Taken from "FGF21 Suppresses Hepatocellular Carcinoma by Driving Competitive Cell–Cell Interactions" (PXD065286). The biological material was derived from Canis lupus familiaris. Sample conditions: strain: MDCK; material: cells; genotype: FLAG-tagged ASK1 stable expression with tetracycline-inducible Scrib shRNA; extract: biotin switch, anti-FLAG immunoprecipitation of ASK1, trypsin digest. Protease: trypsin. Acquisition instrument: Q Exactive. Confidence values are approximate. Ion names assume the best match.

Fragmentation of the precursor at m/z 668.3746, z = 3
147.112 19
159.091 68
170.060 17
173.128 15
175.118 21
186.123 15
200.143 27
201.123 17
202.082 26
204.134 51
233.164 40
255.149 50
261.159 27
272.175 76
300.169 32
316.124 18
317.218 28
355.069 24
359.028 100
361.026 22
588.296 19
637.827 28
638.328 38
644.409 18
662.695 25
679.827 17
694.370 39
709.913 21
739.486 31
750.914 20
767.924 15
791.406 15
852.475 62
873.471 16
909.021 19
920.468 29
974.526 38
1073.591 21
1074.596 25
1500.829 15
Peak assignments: y1 at 147.112, y2 at 204.134, y3 at 317.218, y13^2+ at 709.913, y16^2+ at 852.475, y17^2+ at 909.021, b2 at 300.169, y2-H2O at 186.123, b12-NH3^2+ at 679.827, a2 at 272.175, prec-NH3^3+ at 662.695, immonium W at 159.091
Candidates, best first:
#1 WLAVDHEGVRPDVVLLGK - 0.90
Calculated mass: 2002.1000 Da
Precursor mass error: +1.0 ppm
Cleavages seen: 6 of 17
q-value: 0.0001
Measured neutral mass: 2002.102 Da